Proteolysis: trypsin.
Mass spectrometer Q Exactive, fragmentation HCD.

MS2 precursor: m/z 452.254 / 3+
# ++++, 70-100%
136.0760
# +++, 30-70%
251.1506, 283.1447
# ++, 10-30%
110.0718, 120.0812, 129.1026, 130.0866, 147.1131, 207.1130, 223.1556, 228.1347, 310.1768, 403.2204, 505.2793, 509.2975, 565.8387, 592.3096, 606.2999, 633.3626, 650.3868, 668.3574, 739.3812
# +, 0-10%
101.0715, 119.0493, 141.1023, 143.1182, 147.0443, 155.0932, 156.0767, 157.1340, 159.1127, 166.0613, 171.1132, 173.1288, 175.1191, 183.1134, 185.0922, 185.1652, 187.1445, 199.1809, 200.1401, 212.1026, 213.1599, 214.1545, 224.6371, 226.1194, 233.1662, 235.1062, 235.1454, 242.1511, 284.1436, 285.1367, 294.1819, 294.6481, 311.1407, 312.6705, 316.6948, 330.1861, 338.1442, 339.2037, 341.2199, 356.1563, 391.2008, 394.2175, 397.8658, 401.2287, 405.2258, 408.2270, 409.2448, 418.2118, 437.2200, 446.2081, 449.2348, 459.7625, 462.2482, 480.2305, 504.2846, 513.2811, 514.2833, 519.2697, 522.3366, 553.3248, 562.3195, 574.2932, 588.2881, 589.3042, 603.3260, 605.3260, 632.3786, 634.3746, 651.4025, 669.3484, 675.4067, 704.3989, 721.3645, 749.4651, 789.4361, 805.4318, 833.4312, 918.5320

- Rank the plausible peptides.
    HIPGGGSVQIVYK	almost certain

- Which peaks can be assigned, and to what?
  y1 at 147.11; y2 at 310.18; y3 at 409.24; y4 at 522.34; y5 at 650.39; y6 at 749.47; y10++ at 504.28; b2 at 251.15; b4 at 405.23; b5 at 462.25; b6 at 519.27; b7 at 606.30; b9 at 833.43; y1-H2O at 129.10; y1-NH3 at 130.09; y5-NH3 at 633.36; b7-H2O at 588.29; b7-H2O++ at 294.65; b11-H2O++ at 514.28; a2 at 223.16; a9 at 805.43; internal PGG at 212.10; internal VQI at 341.22; internal PGGGS at 356.16; imm Q at 101.07; imm H at 110.07; imm Y at 136.08